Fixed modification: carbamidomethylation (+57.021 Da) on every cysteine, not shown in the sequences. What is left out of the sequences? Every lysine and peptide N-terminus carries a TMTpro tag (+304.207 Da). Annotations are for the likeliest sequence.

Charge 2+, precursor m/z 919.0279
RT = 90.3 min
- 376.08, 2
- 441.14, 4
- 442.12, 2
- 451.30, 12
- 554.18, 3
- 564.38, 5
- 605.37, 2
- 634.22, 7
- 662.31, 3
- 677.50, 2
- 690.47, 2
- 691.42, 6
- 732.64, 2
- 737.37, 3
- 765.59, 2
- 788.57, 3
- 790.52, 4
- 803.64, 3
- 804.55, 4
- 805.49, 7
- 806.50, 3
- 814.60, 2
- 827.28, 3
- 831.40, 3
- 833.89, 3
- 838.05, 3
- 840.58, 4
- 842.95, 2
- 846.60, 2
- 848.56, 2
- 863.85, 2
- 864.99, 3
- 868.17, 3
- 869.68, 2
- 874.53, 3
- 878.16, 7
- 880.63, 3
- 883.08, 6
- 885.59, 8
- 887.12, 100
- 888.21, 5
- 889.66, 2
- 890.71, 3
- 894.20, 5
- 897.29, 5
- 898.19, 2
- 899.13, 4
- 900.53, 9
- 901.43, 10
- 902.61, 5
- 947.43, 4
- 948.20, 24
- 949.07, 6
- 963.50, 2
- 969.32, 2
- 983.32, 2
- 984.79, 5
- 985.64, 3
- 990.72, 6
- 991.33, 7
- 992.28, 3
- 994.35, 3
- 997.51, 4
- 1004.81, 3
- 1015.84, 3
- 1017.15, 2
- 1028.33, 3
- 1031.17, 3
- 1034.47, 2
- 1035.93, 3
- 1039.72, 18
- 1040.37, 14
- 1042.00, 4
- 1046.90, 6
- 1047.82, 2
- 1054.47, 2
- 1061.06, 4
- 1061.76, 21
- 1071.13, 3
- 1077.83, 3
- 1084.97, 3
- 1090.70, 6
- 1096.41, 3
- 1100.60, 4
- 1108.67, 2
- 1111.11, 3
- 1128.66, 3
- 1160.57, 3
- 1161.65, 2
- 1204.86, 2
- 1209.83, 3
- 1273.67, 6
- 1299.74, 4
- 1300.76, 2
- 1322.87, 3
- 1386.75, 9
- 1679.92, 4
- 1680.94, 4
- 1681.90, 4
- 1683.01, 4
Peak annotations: 451.30 y_1; 564.38 y_2; 677.50 y_3; 840.58 y_4; 1100.60 y_6; 737.37 b_4; 997.51 b_6; 1160.57 b_7; 1273.67 b_8; 1386.75 b_9; 1161.65 b_7 isotope
Peptide call: AM[Oxidation]TLMEYLIK [good]
Mods: oxidation on M2 | Theoretical neutral mass: 1836.0386 Da | Cleavages seen: 5 of 9 | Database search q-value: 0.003 | Protein match: Epsin-1 (EPN1, Q9Y6I3) | Protein's organism: Homo sapiens | Residues the ladder does not order: A1-L4, M5-E6

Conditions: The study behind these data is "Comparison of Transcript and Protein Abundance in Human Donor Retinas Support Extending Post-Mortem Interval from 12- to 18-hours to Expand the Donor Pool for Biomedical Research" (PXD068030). The sample under study is from Homo sapiens. Sample details: material: retina (macular punch inferior to fovea); mixed in multiplex: post-mortem interval 12 h and 18 h, 7 donors; fraction: high pH fraction 34% acetonitrile. The proteins had been digested by trypsin. The peptide ions were fragmented by CID; the mass spectrometer was Orbitrap Eclipse. Low-resolution MS/MS; allow 0.5 m/z on fragment masses.